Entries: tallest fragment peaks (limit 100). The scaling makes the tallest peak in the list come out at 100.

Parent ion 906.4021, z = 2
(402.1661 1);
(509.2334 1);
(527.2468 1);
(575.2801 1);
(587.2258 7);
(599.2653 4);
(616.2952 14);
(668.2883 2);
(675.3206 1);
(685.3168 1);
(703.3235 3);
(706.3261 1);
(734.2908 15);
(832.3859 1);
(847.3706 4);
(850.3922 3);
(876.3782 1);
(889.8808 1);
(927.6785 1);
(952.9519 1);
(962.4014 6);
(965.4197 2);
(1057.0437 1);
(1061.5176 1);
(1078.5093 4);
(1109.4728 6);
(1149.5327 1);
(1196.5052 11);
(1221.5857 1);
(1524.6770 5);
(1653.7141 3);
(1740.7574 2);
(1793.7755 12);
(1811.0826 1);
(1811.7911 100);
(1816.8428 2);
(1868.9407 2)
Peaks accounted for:
p: 1811.7911
y6: 734.2908
b5: 616.2952
y10: 1196.5052
y5: 587.2258
y9: 1109.4728
y8: 962.4014
y12: 1524.6770
b9: 1078.5093
b5-NH3: 599.2653
y7: 847.3706
b6: 703.3235
y13: 1653.7141
b7: 850.3922
y14: 1740.7574
b8: 965.4197
b7-H2O: 832.3859
b4: 402.1661
b6-H2O: 685.3168
Best hit: ASENK[+86.0368]SFDIFC[+57.0215]DVGH
ID confidence: 0.90
Elemental formula: C78H114N20O28S | Monoisotopic mass: 1810.7832 Da | Share of listed intensity explained: 85% | Cleavages seen: 10 of 14 | Precursor neutral mass: 1810.790 Da | Termini: one end was not made by the enzyme | Residues whose order the peaks leave open: C11-H15

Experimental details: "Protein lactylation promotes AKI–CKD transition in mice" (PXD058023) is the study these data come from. Species of origin: Mus musculus. Experimental condition: material: kidney. Digestion: trypsin. The measurements were made on timsTOF Pro. Where isotope peaks gave a fragment's charge, it was converted to its singly charged m/z.